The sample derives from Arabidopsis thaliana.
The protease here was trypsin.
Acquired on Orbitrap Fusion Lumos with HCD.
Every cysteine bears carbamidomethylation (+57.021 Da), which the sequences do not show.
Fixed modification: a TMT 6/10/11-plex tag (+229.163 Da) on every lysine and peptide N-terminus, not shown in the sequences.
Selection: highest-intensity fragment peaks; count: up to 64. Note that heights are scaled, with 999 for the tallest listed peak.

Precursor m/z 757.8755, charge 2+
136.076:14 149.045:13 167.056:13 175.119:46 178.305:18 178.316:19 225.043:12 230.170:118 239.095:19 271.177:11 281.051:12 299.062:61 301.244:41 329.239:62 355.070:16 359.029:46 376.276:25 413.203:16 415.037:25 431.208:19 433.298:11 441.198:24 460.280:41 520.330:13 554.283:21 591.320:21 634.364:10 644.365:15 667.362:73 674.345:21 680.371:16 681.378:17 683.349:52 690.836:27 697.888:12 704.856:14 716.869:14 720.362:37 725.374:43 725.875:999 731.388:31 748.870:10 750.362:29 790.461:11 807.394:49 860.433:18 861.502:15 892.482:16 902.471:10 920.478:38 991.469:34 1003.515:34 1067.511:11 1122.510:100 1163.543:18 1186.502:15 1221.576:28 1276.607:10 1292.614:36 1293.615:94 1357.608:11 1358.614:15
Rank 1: VMMESLM(+15.99)CLR (confident, 99%)
Modifications: oxidation on M7; Elemental formula: C59[13C]4H112N15[15N]O18S4; Precursor mass error: +2.4 ppm; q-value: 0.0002
Identified fragments: 175.119 y1 | 230.170 intact tag | 271.177 y2-17 | 301.244 a1 | 329.239 b1 | 431.208 y3-17 | 460.280 b2 | 591.320 b3 | 720.362 b4 | 725.875 prec-64^2+ | 731.388 y6-64 | 748.870 prec-18^2+ | 807.394 b5 | 860.433 y7-64 | 892.482 a6 | 902.471 b6-18 | 920.478 b6 | 991.469 y8-64 | 1003.515 b7-64 | 1067.511 b7 | 1122.510 y9-64 | 1163.543 b8-64 | 1186.502 y9